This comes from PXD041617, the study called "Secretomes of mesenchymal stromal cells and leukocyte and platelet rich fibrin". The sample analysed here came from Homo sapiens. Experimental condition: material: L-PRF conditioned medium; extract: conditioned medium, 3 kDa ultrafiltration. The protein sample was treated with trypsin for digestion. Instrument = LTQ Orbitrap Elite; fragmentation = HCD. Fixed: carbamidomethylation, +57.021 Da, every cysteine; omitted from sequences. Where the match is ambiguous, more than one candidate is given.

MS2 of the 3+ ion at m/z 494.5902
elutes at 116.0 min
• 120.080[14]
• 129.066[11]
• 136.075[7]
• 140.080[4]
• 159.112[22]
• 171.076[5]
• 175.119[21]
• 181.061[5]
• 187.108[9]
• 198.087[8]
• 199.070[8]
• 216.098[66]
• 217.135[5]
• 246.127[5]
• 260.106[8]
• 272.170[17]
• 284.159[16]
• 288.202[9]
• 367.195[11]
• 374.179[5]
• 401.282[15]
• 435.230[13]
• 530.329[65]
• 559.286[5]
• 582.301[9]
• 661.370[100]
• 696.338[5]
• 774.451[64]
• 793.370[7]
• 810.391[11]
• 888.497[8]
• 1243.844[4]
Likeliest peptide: SVVCLLNNFYPR [confident]
Mods: only the fixed ones
Molecular formula: C67H104N18O18S
Theoretical neutral mass: 1480.7497 Da
Mass error: -0.6 ppm
Share of listed intensity explained: 25%
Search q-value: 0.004
Precursor neutral mass: 1480.749 Da
Stretches of unproven order: S1-V2, V3-L5
Assigned peaks: 120.080 Imm-F; 136.075 Imm-Y; 159.112 a2; 175.119 y1; 187.108 b2; 272.170 y2; 435.230 y3; 559.286 b5; 582.301 y4; 696.338 y5; 793.370 y6-NH3; 810.391 y6